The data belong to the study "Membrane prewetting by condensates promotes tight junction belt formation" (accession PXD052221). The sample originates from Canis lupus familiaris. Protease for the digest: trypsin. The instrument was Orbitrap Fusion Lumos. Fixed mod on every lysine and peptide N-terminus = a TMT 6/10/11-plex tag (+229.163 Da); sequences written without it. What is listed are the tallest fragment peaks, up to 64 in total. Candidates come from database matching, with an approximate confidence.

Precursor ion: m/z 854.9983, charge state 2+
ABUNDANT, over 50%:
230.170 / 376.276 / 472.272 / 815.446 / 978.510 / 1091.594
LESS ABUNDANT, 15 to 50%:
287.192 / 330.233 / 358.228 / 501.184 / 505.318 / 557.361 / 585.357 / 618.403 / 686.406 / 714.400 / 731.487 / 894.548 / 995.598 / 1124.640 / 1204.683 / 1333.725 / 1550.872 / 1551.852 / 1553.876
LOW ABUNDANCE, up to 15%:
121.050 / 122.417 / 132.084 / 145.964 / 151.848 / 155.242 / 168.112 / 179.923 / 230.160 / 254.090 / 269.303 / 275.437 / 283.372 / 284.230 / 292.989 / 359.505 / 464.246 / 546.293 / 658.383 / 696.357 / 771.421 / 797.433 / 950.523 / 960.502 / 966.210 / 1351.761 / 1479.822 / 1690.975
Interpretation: GANIETYLLEK
Reliability: firm
Competing matches: none found
Chemical formula: C72[13C]8H131N15[15N]2O23 | Explained intensity: 72% | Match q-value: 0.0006 | Observed mass: 1707.982 Da | Termini: one end was not made by the enzyme | Order taken from the database: none
Fragment annotation: 230.17 = tag ion, 287.19 = b1+, 330.23 = a2+, 358.23 = b2+, 376.28 = y1+, 472.27 = b3+, 505.32 = y2+, 557.36 = a4+, 585.36 = b4+, 618.40 = y3+, 686.41 = a5+, 714.40 = b5+, 731.49 = y4+, 797.43 = b6-H2O+, 815.45 = b6+, 894.55 = y5+, 960.50 = b7-H2O+, 978.51 = b7+, 995.60 = y6+, 1091.59 = b8+, 1124.64 = y7+, 1204.68 = b9+, 1333.73 = b10+, 1351.76 = y9+